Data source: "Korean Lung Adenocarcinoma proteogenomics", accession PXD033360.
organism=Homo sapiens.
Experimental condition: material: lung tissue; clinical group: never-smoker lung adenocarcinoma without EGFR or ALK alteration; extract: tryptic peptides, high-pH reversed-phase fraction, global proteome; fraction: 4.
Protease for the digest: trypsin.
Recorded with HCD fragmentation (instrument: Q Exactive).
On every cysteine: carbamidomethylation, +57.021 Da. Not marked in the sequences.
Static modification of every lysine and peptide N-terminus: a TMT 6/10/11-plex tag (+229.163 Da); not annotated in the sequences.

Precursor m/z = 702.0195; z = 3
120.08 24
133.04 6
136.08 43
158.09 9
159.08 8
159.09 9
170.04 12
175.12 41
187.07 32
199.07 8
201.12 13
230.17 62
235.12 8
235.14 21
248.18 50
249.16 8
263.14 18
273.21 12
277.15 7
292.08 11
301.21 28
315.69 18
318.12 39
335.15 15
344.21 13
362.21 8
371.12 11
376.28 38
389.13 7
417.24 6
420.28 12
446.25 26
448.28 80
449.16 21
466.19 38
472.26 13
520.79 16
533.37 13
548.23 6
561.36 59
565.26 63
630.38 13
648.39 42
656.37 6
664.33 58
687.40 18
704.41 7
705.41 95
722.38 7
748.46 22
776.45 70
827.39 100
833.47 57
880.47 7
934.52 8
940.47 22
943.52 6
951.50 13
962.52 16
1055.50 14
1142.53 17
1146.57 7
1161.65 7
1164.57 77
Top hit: AFISGAGESDIYVVMCR
Conf.: secure, 99%
Mods: only the fixed ones
Molecular formula: C89[13C]4H147N22[15N]O28S2
Calculated monoisotopic mass: 2103.0332 Da
Mass error: +1.7 ppm
Bond coverage: 16 of 16
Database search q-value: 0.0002
Protein: Isobutyryl-CoA dehydrogenase, mitochondrial (ACAD8, Q9UKU7)
Protein's organism: Homo sapiens
Order not shown by the fragments: none
Explained peaks:
* 827.39 = y6
* 705.41 = b5
* 448.28 = b2
* 1164.57 = b10
* 776.45 = b6
* 565.26 = y4
* 230.17 = whole tag
* 561.36 = b3
* 664.33 = y5
* 833.47 = b7
* 136.08 = Y immonium
* 648.39 = b4
* 175.12 = y1
* 318.12 = y2-17
* 466.19 = y3
* 187.07 = internal GE
* 301.21 = b1
* 120.08 = F immonium
* 748.46 = a6
* 940.47 = y7
* 449.16 = y3-17
* 235.14 = internal YV-28
* 263.14 = internal YV
* 687.40 = b5-18
* 1142.53 = y9
* 962.52 = b8
* 335.15 = y2
* 1055.50 = y8
* 630.38 = b4-18
* 201.12 = internal IS
* 533.37 = a3
* 273.21 = a1
* 420.28 = a2
* 292.08 = internal MC
* 158.09 = y1-17
* 934.52 = a8
* 159.08 = internal GE-28
* 362.21 = internal YVV
* 249.16 = internal IY-28
* 1146.57 = b10-18
* 389.13 = internal GESD
* 277.15 = internal IY
* 133.04 = C(cam) immonium
* 548.23 = y4-17